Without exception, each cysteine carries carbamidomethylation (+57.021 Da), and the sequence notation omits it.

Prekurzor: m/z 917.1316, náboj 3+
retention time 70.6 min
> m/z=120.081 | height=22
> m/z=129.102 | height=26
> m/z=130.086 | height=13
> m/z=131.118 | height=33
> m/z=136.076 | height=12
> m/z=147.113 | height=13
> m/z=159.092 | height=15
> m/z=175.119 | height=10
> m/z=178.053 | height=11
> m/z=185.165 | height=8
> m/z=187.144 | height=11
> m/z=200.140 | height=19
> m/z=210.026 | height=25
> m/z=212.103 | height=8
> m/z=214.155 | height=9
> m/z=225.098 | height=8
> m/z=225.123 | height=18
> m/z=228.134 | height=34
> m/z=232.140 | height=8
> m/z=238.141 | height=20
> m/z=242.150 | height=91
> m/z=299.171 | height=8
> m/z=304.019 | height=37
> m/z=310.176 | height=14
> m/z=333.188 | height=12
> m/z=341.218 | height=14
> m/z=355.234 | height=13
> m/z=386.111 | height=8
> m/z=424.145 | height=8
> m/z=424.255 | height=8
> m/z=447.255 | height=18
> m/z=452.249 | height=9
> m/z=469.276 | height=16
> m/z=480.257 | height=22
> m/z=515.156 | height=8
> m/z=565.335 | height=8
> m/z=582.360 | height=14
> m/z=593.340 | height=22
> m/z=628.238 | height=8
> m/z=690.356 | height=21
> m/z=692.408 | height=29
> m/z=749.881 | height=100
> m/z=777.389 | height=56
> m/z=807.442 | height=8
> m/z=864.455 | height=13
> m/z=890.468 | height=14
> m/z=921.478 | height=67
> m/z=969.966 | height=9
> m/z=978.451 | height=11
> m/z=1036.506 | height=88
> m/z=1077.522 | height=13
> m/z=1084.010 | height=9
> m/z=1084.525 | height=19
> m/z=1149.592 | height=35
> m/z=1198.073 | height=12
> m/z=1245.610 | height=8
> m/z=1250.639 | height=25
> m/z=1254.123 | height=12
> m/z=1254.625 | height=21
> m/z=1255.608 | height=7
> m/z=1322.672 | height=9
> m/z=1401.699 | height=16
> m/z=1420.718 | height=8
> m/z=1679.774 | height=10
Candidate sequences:
1. LQLNIVEMKDENATLDGGDVLFTGR selected as M+1 (0.85)
PTMs: none | Molecular formula: C118H194N32O41S | Monoisotopic mass: 2747.3800 Da | Bond coverage: 18 of 24 | From protein: N(G),N(G)-dimethylarginine dimethylaminohydrolase 1 (DDAH1, O94760) | Measured neutral mass: 2748.373 Da (M+1 peak) | Order not shown by the fragments: L1-Q2, V6-E7, M8-K9, D10-A13
Ions assigned: 120.081 imm F; 175.119 y1+; 200.140 internal LN-CO; 214.155 a2+; 225.123 b2-NH3+; 228.134 internal LN; 232.140 y2+; 242.150 b2+; 333.188 y3+; 341.218 internal LNI; 355.234 b3+; 452.249 b4-NH3+; 469.276 b4+; 480.257 y4+; 565.335 b5-NH3+; 582.360 b5+; 593.340 y5+; 692.408 y6+; 749.881 b13++; 807.442 y7+; 864.455 y8+; 921.478 y9+; 969.966 y18++; 1036.506 y10+; 1084.010 y20++; 1149.592 y11+; 1245.610 y23-NH3++; 1250.639 y12+; 1254.123 y23++; 1254.625 y23++ isotope; 1679.774 y16+

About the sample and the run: The sample was obtained from Homo sapiens. Proteolytic enzyme: trypsin. Instrument: Q Exactive HF, HCD.